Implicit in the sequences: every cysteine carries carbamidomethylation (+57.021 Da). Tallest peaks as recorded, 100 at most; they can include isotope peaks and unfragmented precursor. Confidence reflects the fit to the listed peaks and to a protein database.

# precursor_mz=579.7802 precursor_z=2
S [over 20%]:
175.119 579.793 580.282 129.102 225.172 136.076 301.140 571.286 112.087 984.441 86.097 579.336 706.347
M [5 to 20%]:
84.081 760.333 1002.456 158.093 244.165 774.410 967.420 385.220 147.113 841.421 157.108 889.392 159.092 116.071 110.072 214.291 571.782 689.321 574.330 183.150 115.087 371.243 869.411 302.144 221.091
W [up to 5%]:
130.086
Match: RLESYGYDR, 99%
Elemental formula: C50H75N15O17
Theoretical neutral mass: 1157.5465 Da
Precursor error: -0.6 ppm
Explained intensity: 44%
Backbone bonds with an ion: 5 of 8
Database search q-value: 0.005
Neutral mass: 1157.546 Da
Order not fixed by the main ion series: L2-E3, S4-G6
Assigned peaks:
imm(L/I)	86.097
imm(R-NH3)	112.087
imm(Y)	136.076
y1-H2O	157.108
y1-NH3	158.093
y1	175.119
internal YG	221.091
a3	371.243
b6-NH3	689.321
b6	706.347
y6	760.333
a7	841.421
b7	869.411
b8-NH3	967.420
b8	984.441
y8	1002.456

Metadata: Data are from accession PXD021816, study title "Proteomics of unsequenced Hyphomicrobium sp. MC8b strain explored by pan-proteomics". The specimen is from Hyphomicrobium sp. MC8b. The sample was digested using trypsin. The instrument was Q Exactive HF.